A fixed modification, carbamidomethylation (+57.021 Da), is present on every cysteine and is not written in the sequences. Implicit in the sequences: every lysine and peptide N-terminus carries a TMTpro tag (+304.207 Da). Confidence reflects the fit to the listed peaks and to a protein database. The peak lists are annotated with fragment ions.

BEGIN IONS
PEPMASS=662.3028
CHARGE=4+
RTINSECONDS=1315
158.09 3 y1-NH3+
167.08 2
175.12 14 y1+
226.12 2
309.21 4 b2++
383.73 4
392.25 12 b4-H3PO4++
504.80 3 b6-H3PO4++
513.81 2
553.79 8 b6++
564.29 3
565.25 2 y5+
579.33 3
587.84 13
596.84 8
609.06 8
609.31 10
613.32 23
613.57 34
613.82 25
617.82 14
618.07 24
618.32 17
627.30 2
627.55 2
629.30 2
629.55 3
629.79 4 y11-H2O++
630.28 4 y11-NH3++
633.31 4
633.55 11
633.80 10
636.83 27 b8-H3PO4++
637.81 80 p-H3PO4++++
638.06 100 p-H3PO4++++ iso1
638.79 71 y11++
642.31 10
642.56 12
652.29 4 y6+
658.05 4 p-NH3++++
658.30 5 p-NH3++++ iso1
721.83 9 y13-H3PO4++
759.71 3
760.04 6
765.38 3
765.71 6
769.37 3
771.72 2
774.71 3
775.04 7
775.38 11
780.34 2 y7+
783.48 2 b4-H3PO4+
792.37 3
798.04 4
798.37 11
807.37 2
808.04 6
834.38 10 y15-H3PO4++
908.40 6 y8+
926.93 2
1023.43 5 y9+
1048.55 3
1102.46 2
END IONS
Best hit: RRPS[Phospho]PQPS[Phospho]PRDQQSSSSER (prob. 0.99)
Mods: phosphorylation on S4 and phosphorylation on S8; Monoisotopic mass: 2645.2033 Da; Precursor mass error: -8.0 ppm; Share of listed intensity explained: 54%; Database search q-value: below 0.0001; Source protein: Serine/arginine repetitive matrix protein 2 (SRRM2, Q9UQ35); Location: 2699-2717; Neutral mass: 2645.182 Da

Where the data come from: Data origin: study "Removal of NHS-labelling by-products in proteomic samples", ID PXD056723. The study covers Homo sapiens and Bos taurus. The proteins had been digested by trypsin. Run on Orbitrap Ascend, fragmented with HCD.